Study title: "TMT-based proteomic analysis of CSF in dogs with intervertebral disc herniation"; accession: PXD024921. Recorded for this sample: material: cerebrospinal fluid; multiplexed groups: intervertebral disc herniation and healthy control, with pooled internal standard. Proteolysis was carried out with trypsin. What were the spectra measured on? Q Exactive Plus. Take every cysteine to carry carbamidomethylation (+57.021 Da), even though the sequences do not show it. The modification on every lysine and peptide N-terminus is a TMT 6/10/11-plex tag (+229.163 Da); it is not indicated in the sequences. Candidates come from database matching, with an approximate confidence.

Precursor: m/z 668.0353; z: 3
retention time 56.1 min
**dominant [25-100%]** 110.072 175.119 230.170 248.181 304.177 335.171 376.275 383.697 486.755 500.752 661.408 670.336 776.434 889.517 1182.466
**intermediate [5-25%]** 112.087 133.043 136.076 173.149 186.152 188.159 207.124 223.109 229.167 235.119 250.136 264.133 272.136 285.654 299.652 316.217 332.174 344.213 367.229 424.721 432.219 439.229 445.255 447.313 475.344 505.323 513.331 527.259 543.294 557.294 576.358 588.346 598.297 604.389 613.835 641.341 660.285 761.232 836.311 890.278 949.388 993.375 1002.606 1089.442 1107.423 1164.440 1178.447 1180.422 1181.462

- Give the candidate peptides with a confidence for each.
  HCAAPPHLLN(deam)GEVK
ID confidence: very high, 99%

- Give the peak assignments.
  376.28 -> y1, 475.34 -> y2, 604.39 -> y3, 661.41 -> y4, 776.43 -> y5, 889.52 -> y6, 1002.61 -> y7, 367.23 -> b1, 527.26 -> b2, 264.13 -> b2^2, 598.30 -> b3, 299.65 -> b3^2, 335.17 -> b4^2, 383.70 -> b5^2, 432.22 -> b6^2, 500.75 -> b7^2, 557.29 -> b8^2, 613.84 -> b9^2, 207.12 -> internal PH-CO, 235.12 -> internal PH, 332.17 -> internal PPH, 445.26 -> internal PPHL, 110.07 -> immonium H, 133.04 -> immonium C(cam), 230.17 -> tag ion

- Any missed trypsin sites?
  It has none.